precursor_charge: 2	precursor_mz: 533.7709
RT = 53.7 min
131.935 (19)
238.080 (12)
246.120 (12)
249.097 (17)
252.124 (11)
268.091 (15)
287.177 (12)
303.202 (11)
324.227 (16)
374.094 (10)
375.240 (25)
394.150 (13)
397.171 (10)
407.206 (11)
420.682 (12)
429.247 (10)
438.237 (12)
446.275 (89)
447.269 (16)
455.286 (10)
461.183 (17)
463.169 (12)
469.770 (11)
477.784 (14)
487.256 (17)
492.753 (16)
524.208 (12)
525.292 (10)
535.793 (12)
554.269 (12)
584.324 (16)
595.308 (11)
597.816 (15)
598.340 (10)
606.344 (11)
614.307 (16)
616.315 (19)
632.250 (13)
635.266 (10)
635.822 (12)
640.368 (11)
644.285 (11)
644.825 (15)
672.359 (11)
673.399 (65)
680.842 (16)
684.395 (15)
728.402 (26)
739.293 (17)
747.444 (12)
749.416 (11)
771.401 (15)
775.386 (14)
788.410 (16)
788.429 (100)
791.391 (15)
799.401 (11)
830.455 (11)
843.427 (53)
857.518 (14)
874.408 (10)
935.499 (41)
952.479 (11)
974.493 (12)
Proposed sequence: MFDNIASLR, almost certain
PTMs: none
Molecular formula: C46H75N13O14S
Intensity explained: 32%
Cleavages seen: 5 of 8
Precursor neutral mass: 1065.527 Da
Identified fragments: y3 (375.24), b3 (394.15), y4-NH3 (429.25), y4 (446.28), y6 (673.40), y7-NH3 (771.40), y7 (788.43), b8-H2O (874.41), y8 (935.50)

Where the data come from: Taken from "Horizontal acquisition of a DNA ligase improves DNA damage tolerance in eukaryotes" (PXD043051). Organism of origin: Adineta vaga. Sample details: material: whole animal soluble protein extract. Digestion was done with trypsin. Instrument: timsTOF Pro.